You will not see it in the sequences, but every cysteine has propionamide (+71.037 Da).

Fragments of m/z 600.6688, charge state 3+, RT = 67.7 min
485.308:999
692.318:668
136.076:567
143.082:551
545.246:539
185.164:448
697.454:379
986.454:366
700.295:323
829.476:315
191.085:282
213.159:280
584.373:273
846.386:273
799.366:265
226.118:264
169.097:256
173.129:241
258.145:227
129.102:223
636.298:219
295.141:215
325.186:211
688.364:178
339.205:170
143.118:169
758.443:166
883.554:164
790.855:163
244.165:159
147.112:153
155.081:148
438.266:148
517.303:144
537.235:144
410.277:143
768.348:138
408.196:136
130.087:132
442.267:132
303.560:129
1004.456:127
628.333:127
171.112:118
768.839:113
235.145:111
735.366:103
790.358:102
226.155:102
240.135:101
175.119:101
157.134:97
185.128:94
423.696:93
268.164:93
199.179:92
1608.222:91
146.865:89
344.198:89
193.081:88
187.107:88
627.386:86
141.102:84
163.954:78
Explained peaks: 485.308 is y4 | 692.318 is b6 | 545.246 is b5 | 697.454 is y6 | 986.454 is b10-H2O | 584.373 is y5 | 846.386 is b8 | 226.118 is internal PGA | 258.145 is internal ASV | 129.102 is y1-H2O | 325.186 is internal VPQ | 883.554 is y8 | 147.112 is y1 | 438.266 is internal IVPQ | 130.087 is y1-NH3 | 1004.456 is b10 | 240.135 is internal ASV-H2O | 423.696 is b8++
Matches:
1. RAAMDFPGASVIVPQLK - 99%
PTMs: none
Explained intensity: 40%
Backbone bonds with an ion: 9 of 16
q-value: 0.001
Taxon: Bos taurus
Neutral mass: 1798.985 Da

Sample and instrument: Species sampled: Bos taurus. Conditions of this sample: strain: German Holstein; material: kidney cortex and medulla; medium: total mixed ration, 15% crude protein. Proteins were subjected to digestion with trypsin. Which instrument? Q Exactive HF.